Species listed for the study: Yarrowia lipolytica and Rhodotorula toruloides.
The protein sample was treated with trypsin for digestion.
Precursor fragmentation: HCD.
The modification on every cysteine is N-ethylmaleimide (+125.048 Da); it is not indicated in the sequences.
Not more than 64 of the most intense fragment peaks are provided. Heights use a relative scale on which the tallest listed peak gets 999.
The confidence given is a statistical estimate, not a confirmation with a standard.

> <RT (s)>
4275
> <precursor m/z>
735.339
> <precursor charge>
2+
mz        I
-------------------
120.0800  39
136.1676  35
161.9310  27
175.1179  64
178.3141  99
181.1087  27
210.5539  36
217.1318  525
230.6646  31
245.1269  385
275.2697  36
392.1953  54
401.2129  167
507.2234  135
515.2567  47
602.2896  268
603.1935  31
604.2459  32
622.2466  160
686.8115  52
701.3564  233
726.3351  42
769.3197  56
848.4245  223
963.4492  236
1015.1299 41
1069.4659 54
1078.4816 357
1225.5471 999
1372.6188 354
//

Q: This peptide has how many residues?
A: It contains 12 residues.

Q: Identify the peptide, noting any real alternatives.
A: PFFDDFVSNPER [very high]

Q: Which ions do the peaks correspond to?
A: Imm-F (120.08), y1 (175.12), a2 (217.13), b2 (245.13), b3 (392.20), y3 (401.21), b4 (507.22), y4 (515.26), y5 (602.29), b5-H2O (604.25), b5 (622.25), y11^2 (686.81), y6 (701.36), precursor-H2O^2 (726.34), b6 (769.32), y7 (848.42), y8 (963.45), b9 (1069.47), y9 (1078.48), y10 (1225.55), y11 (1372.62)

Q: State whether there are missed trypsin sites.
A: No missed sites.

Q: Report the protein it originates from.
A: Nicotinate phosphoribosyltransferase (RHTO0S_05e08284g, A0A061ATB2, Rhodotorula toruloides), residues 286 to 297; the same sequence is also encoded elsewhere (other genes: 1).

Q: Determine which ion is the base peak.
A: Ion y10 is the peak at m/z 1225.5471: the last 10 residues (FDDFVSNPER), charge 1+.

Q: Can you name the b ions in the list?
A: b2, b3, b4, b5, b6 and b9.